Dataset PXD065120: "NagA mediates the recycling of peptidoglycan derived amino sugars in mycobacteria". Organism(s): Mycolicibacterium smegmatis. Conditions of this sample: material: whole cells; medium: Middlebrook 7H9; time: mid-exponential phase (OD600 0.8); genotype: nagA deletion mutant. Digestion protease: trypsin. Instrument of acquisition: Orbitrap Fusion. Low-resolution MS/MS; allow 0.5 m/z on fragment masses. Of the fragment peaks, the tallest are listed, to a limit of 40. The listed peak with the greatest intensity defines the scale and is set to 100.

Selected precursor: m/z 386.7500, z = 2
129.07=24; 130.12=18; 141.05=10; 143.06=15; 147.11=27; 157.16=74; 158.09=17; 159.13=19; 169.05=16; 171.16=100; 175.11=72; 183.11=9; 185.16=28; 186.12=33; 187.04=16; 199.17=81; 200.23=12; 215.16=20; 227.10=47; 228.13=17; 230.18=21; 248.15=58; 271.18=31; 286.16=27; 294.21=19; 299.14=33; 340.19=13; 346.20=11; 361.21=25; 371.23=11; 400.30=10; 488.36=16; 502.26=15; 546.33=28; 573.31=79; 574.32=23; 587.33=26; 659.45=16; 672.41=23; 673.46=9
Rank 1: LLANLTK
Conf.: very strong
Mods: none; Monoisotopic mass: 771.4854 Da; Matched intensity: 29%; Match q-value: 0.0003; Precursor neutral mass: 771.485 Da
Marked peaks: y1-18 = 129.07 | y1 = 147.11 | a2 = 199.17 | b2 = 227.10 | y2-18 = 230.18 | y2 = 248.15 | y3 = 361.21 | y5 = 546.33 | y6 = 659.45